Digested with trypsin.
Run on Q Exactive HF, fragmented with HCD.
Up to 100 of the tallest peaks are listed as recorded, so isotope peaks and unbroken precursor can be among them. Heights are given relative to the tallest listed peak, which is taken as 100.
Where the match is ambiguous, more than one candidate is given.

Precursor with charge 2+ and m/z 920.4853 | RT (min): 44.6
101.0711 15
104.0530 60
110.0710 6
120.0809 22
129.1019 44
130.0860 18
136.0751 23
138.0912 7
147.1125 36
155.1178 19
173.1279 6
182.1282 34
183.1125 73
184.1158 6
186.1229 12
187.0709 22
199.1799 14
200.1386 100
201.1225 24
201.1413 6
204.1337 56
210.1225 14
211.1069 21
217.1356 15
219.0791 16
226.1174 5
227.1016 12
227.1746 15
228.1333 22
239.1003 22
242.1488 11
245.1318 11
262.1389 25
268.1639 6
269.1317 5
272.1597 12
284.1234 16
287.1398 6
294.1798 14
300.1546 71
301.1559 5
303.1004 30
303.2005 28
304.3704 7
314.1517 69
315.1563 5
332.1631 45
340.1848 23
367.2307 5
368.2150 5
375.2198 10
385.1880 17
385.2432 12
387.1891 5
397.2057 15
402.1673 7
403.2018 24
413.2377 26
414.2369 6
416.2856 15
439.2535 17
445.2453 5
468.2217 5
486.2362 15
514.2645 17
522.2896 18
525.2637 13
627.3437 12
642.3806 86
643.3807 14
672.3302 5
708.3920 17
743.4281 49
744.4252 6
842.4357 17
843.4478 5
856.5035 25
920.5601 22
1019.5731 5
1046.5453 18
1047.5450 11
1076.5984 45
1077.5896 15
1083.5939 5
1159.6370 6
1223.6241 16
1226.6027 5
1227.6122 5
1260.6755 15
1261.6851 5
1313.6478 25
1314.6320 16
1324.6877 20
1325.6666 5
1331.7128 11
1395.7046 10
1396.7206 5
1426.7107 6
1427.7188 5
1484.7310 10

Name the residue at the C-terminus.
Lysine, symbol K.

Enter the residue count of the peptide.
It contains 17 residues.

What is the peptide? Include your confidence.
1. ISMLATM(+15.99)GYITPELVGK: 0.99

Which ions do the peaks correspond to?
642.3806 (y6) | 183.1125 (b2-H2O) | 314.1517 (b3-H2O) | 104.0530 (immonium M) | 204.1337 (y2) | 743.4281 (y7) | 332.1631 (b3) | 1076.5984 (y10) | 129.1019 (y1-H2O) | 147.1125 (y1) | 303.2005 (y3) | 856.5035 (y8) | 201.1225 (b2) | 403.2018 (int SMLA) | 340.1848 (int PEL) | 136.0751 (immonium Y) | 1324.6877 (y12) | 130.0860 (y1-NH3) | 439.2535 (int PELV) | 1223.6241 (y11) | 1260.6755 (y12-CH4SO) | 416.2856 (y4) | 643.3807 (y6 13C) | 186.1229 (y2-H2O) | 1331.7128 (y13-CH4SO) | 1395.7046 (y13) | 744.4252 (y7 13C) | 1159.6370 (y11-CH4SO) | 173.1279 (a2) | 184.1158 (b2-H2O 13C) | 1019.5731 (y9) | 445.2453 (b4) | 1261.6851 (y12-CH4SO 13C) | 315.1563 (b3-H2O 13C)

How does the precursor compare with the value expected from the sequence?
A theoretical m/z of 920.4834 puts the error at +2.1 ppm.